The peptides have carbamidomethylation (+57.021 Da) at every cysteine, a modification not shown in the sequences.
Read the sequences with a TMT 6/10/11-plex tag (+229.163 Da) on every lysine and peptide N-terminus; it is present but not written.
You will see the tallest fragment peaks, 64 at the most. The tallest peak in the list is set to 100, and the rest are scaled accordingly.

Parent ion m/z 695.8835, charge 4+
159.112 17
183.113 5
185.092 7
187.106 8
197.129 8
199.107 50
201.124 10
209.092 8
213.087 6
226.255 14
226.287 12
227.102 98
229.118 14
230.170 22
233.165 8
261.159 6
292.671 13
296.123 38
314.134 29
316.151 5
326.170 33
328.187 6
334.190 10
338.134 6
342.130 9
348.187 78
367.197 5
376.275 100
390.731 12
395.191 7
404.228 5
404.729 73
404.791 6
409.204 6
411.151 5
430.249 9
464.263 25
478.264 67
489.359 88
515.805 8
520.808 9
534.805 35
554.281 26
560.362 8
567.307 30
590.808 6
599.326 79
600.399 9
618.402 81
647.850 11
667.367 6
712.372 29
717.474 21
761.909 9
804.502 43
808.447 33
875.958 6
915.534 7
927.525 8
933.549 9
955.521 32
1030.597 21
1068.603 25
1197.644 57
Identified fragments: 376.275 y1, 227.102 int. EP, 489.359 y2, 618.402 y3, 599.326 b8^2, 348.187 b4^2, 404.729 b5^2, 478.264 b6^2, 1197.644 b8, 199.107 int. EP-CO, 804.502 y5, 296.123 int. PES-H2O, 534.805 b7^2, 326.170 int. PEV, 808.447 b5, 955.521 b6, 567.307 b3, 712.372 b10^2, 314.134 int. PES, 554.281 int. PEVLD, 1068.603 b7, 230.170 intact tag, 1030.597 y7, 717.474 y4, 159.112 int. SV-CO, 229.118 int. EV, 647.850 b9^2, 201.124 int. EV-CO, 933.549 y6, 430.249 b2, 342.130 int. DPE, 761.909 b11^2, 209.092 int. EP-H2O, 233.165 int. LF-CO, 927.525 a6, 515.805 y7^2, 187.106 int. SV, 185.092 int. DP-CO, 915.534 y6-H2O, 590.808 b8-NH3^2, 328.187 int. VLD, 261.159 int. LF, 213.087 int. DP, 875.958 b13^2, 316.151 int. ESV
First choice: EAHQLFLEPEVLDPESVELK - very high
Molecular formula: C121[13C]8H204N26[15N]2O39; Theoretical neutral mass: 2779.5050 Da; Protein: Flap endonuclease 1 (FEN1, P39748); Taxon: Homo sapiens

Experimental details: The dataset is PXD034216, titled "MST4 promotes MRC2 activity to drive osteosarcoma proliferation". Sample: Homo sapiens. The sample: strain: SaOS-2; material: osteosarcoma cells; tmt mix: MST4 overexpression and empty vector control, three replicates each. The digest was prepared with trypsin. Data were collected with HCD fragmentation on Orbitrap Fusion.